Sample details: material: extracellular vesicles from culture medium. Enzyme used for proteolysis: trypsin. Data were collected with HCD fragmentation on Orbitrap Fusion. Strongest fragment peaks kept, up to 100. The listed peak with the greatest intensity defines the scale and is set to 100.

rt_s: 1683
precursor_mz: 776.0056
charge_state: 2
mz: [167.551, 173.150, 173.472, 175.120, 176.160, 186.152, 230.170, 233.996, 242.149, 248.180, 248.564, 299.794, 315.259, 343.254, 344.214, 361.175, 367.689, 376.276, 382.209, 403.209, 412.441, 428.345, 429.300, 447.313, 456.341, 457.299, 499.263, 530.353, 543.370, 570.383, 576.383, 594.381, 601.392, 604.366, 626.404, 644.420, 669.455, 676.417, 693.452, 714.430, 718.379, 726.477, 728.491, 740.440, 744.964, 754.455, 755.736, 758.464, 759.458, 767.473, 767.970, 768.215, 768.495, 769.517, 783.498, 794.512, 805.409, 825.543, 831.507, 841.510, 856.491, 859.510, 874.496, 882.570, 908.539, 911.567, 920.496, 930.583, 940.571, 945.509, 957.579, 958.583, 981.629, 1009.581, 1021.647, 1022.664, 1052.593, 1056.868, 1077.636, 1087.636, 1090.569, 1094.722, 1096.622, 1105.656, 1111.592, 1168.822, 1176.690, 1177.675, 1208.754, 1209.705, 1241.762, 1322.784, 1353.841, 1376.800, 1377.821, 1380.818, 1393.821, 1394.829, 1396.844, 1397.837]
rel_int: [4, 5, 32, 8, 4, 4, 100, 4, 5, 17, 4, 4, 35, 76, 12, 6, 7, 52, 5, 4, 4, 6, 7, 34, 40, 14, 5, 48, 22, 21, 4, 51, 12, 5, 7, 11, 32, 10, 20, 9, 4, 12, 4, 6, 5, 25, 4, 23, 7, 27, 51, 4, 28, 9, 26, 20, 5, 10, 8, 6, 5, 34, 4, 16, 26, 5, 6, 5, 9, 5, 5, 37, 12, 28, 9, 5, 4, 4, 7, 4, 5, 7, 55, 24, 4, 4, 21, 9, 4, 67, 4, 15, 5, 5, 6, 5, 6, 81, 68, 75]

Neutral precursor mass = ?
Result 1549.997 Da; calc: (m/z − 1.00728) × 2.

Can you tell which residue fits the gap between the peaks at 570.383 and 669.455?
The step is 99.072; valine (V) has residue mass 99.068 and matches it.

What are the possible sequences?
* (+229.16)-NILVVGPVPGK(+229.16) - 99%

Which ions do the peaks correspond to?
cleaved tag (230.17) | y1 (376.28) | y3 (530.35) | b4 (669.46) | y6 (783.50) | b3 (570.38) | y7 (882.57) | b2 (457.30) | b1 (344.21) | y5 (726.48) | y8 (981.63) | b6 (825.54) | a2 (429.30) | y9 (1094.72)

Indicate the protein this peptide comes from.
Cytochrome f (petA, P23577), residues 142 to 152.

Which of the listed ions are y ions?
y1, y3, y5, y6, y7, y8 and y9.